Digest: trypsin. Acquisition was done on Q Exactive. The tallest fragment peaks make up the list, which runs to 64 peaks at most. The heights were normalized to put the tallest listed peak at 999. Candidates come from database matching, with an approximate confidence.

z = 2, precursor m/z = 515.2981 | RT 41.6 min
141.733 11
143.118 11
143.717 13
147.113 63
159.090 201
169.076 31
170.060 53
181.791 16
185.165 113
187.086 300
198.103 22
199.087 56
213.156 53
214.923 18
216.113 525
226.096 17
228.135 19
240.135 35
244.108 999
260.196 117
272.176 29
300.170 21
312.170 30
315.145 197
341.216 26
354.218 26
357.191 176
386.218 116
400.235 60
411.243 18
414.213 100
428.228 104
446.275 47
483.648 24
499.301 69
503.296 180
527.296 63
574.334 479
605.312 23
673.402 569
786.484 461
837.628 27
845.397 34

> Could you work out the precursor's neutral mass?
Subtract 1.00728 from the m/z and multiply the result by 2: 1028.582 Da.

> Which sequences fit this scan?
  GWLVAGWIK - confident, 99%

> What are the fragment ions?
147.113 y1; 159.090 imm(W); 216.113 a2; 226.096 b2-H2O; 228.135 int VAG; 244.108 b2; 260.196 y2; 272.176 int WL-CO; 300.170 int WL; 315.145 int AGW; 341.216 int LVAG; 357.191 b3; 414.213 int VAGW; 428.228 int AGWI; 446.275 y3; 499.301 a5; 503.296 y4; 527.296 b5; 574.334 y5; 673.402 y6; 786.484 y7

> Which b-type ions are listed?
b2, b3 and b5.

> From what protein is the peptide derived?
At5g02890 (At5g02890, Q9LYZ6), residues 62 to 70; number of other genes with the same peptide: 2.

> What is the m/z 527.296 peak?
The peak at m/z 527.296 is the ion b5, which here means the first 5 residues (GWLVA), charge 1+.